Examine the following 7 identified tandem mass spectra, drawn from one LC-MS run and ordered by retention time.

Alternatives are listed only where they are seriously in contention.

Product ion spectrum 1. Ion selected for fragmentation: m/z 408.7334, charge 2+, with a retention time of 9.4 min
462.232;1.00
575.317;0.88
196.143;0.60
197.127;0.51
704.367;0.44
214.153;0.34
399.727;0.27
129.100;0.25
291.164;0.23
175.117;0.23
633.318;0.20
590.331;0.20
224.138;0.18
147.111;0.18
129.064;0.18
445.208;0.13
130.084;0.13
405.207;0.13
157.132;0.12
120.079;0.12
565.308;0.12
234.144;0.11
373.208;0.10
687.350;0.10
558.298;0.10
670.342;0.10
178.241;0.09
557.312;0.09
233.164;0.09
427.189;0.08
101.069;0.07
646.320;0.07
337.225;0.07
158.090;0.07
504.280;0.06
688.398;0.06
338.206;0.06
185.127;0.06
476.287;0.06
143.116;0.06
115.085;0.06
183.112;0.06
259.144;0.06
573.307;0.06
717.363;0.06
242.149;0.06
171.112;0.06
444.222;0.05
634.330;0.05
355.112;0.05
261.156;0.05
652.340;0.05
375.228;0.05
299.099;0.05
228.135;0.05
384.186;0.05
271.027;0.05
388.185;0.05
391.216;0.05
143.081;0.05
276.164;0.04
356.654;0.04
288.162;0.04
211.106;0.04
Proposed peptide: QILGNGSK [0.99]
Calculated monoisotopic mass: 815.4501 Da | Error: +2.6 ppm | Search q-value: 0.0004 | Stretches of unproven order: none
Peak assignments:
| m/z | ion |
|---|---|
| 147.11 | y1 |
| 234.14 | y2 |
| 291.16 | y3 |
| 405.21 | y4 |
| 462.23 | y5 |
| 575.32 | y6 |
| 288.16 | y6^2 |
| 688.40 | y7 |
| 242.15 | b2 |
| 670.34 | b7 |
| 129.10 | y1-H2O |
| 130.08 | y1-NH3 |
| 388.19 | y4-NH3 |
| 444.22 | y5-H2O |
| 445.21 | y5-NH3 |
| 557.31 | y6-H2O |
| 558.30 | y6-NH3 |
| 224.14 | b2-H2O |
| 337.23 | b3-H2O |
| 338.21 | b3-NH3 |
| 565.31 | b6-H2O |
| 652.34 | b7-H2O |
| 101.07 | a1 |
| 214.15 | a2 |
| 399.73 | p-H2O^2 |
| 143.12 | internal LG-CO |
| 171.11 | internal LG |

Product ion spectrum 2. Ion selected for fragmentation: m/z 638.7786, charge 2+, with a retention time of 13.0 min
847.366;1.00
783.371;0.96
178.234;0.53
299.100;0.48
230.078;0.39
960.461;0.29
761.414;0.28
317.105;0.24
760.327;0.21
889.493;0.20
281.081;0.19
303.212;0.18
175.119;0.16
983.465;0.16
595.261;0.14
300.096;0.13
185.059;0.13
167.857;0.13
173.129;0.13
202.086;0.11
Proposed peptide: DNSLSTYM[Oxidation]SSR [0.99]
Calculated monoisotopic mass: 1275.5401 Da | Error: +2.0 ppm | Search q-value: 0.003 | Stretches of unproven order: D1-N2, T6-S10
Peak assignments:
| m/z | ion |
|---|---|
| 175.12 | y1 |
| 760.33 | y6 |
| 847.37 | y7 |
| 960.46 | y8 |
| 230.08 | b2 |
| 317.11 | b3 |
| 299.10 | b3-H2O |

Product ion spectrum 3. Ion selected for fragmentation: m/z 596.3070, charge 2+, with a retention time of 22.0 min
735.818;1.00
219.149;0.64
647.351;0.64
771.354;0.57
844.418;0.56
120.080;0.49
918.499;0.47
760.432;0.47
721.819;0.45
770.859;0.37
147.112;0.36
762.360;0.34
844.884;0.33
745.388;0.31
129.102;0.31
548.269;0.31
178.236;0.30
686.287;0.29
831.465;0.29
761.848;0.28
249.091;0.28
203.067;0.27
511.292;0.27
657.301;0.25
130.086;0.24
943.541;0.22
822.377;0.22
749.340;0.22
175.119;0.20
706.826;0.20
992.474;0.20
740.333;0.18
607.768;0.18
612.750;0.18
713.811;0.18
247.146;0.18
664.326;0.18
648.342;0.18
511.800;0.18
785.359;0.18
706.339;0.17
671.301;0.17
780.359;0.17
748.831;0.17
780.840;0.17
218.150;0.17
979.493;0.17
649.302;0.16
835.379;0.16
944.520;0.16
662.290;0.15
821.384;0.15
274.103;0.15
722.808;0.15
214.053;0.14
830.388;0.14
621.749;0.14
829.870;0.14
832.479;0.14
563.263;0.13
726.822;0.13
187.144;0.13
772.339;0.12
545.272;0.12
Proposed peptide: TM[Oxidation]VVSLTGPDR [0.90]
Calculated monoisotopic mass: 1190.5965 Da | Error: +2.5 ppm | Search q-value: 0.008 | Stretches of unproven order: T1-M2, S5-L6, T7-D10
Peak assignments:
| m/z | ion |
|---|---|
| 175.12 | y1 |
| 545.27 | y5 |
| 745.39 | y7 |
| 943.54 | y9 |
| 249.09 | b2 |
| 647.35 | b6 |

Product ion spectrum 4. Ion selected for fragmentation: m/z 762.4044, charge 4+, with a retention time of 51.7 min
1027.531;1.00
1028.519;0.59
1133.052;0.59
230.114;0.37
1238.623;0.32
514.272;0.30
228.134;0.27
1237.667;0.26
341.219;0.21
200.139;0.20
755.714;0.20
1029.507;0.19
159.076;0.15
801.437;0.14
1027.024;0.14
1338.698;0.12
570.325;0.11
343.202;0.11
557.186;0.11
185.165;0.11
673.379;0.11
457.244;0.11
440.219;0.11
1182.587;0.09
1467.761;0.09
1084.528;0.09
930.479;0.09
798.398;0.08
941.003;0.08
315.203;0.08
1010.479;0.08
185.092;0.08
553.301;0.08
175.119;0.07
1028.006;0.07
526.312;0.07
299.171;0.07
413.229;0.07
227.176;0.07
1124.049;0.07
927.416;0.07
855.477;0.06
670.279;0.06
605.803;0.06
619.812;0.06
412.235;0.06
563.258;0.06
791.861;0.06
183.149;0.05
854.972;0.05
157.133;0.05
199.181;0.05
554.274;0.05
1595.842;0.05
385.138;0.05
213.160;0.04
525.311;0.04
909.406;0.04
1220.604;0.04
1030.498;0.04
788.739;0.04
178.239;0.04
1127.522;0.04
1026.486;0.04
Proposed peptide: SAAINIIVPDGDGDIKETPIPEQFLTHR [0.99]
Calculated monoisotopic mass: 3045.5771 Da | Error: +3.7 ppm | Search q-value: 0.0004 | Stretches of unproven order: S1-A2, G11-D12, G13-D14, P19-I20, T26-H27
Peak assignments:
| m/z | ion |
|---|---|
| 175.12 | y1 |
| 413.23 | y3 |
| 526.31 | y4 |
| 673.38 | y5 |
| 801.44 | y6 |
| 930.48 | y7 |
| 1027.53 | y8 |
| 514.27 | y8^2 |
| 1237.67 | y10 |
| 1338.70 | y11 |
| 1467.76 | y12 |
| 1595.84 | y13 |
| 854.97 | y14^2 |
| 941.00 | y16^2 |
| 1027.02 | y18^2 |
| 1084.53 | y19^2 |
| 1133.05 | y20^2 |
| 755.71 | y20^3 |
| 1182.59 | y21^2 |
| 788.74 | y21^3 |
| 159.08 | b2 |
| 230.11 | b3 |
| 343.20 | b4 |
| 457.24 | b5 |
| 570.33 | b6 |
| 1124.05 | y20-H2O^2 |
| 440.22 | b5-NH3 |
| 553.30 | b6-NH3 |
| 315.20 | a4 |
| 185.17 | internal IV-CO |
| 199.18 | internal II-CO |
| 200.14 | internal IN-CO |
| 213.16 | internal IV |
| 227.18 | internal II |
| 228.13 | internal IN |
| 299.17 | internal AIN |
| 341.22 | internal INI |
| 385.14 | internal PDGD |
| 557.19 | internal PDGDGD |
| 855.48 | y14^2+i |

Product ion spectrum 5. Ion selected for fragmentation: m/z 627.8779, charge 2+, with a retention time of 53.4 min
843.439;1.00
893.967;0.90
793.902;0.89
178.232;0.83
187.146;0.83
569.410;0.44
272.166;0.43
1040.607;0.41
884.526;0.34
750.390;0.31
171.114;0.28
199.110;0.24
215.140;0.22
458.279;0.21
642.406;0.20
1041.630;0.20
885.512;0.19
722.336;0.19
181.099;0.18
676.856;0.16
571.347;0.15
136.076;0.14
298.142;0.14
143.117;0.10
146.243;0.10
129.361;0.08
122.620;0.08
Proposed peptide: TLGVWEPLIVK [0.90]
Calculated monoisotopic mass: 1253.7384 Da | Error: +2.3 ppm | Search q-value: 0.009 | Stretches of unproven order: T1-L2, W5-E6, P7-K11
Peak assignments:
| m/z | ion |
|---|---|
| 569.41 | y5 |
| 884.53 | y7 |
| 1040.61 | y9 |
| 215.14 | b2 |
| 272.17 | b3 |
| 187.15 | a2 |

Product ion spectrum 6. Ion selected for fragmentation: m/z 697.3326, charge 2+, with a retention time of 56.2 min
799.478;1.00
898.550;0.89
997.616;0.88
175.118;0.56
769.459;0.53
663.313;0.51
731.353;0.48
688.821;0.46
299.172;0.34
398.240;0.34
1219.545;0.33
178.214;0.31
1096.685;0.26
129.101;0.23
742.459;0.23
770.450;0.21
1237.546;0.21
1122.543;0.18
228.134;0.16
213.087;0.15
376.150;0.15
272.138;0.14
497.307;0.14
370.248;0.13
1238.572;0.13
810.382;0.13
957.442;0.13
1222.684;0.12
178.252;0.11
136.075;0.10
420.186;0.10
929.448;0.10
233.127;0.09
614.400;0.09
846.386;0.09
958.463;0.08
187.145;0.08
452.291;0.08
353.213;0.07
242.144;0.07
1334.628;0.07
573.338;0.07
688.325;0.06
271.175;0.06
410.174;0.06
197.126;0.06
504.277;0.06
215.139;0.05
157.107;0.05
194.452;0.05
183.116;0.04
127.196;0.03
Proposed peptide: RDYLDFFFDR [0.99]
Calculated monoisotopic mass: 1392.6463 Da | Error: +3.2 ppm | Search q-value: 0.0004 | Stretches of unproven order: Y3-L4, F8-D9
Peak assignments:
| m/z | ion |
|---|---|
| 175.12 | y1 |
| 731.35 | y5 |
| 846.39 | y6 |
| 1122.54 | y8 |
| 1237.55 | y9 |
| 272.14 | b2 |
| 663.31 | b5 |
| 810.38 | b6 |
| 957.44 | b7 |
| 1219.55 | b9 |
| 420.19 | y3-NH3 |
| 688.33 | p-H2O^2 |
| 688.82 | p-NH3^2 |
| 410.17 | internal DFF |
| 136.08 | imm(Y) |

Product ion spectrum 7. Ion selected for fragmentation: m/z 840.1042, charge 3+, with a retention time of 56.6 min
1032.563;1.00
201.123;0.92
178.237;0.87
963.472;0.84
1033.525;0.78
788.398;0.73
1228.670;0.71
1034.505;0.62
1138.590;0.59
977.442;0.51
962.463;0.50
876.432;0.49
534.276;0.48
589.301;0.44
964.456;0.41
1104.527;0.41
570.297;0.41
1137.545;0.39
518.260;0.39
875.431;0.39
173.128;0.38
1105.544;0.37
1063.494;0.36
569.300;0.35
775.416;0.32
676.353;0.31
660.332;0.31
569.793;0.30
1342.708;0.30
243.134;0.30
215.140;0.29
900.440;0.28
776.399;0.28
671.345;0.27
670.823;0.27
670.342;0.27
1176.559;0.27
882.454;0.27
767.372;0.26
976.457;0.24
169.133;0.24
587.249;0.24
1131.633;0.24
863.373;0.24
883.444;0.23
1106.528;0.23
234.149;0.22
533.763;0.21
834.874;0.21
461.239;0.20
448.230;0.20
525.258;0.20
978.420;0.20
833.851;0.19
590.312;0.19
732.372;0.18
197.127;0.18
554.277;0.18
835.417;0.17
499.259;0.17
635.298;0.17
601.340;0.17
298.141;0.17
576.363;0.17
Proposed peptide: TVLPTSGDEYINPVGSLVDVDISK [0.90]
Calculated monoisotopic mass: 2517.2850 Da | Error: +2.3 ppm | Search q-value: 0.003 | Stretches of unproven order: T1-V2, L3-E9, G15-L17, D19-I22, S23-K24
Peak assignments:
| m/z | ion |
|---|---|
| 234.15 | y2 |
| 676.35 | y6 |
| 775.42 | y7 |
| 1032.56 | y10 |
| 1131.63 | y11 |
| 1228.67 | y12 |
| 1342.71 | y13 |
| 201.12 | b2 |
| 900.44 | b9 |
| 1063.49 | b10 |
| 1176.56 | b11 |
| 173.13 | a2 |

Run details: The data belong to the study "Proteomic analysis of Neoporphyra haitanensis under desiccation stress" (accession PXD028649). The sample originates from Pyropia haitanensis. The study asks how the intertidal red alga Neoporphyra haitanensis responds at the protein level to desiccation and rehydration cycling. Thalli were air-dried to set relative water contents and then rehydrated. These runs compare fully hydrated thalli with thalli dried to 5% relative water content, using label-free proteomics. The enzyme used for digestion was trypsin. Which instrument and fragmentation? Orbitrap Fusion Lumos and HCD.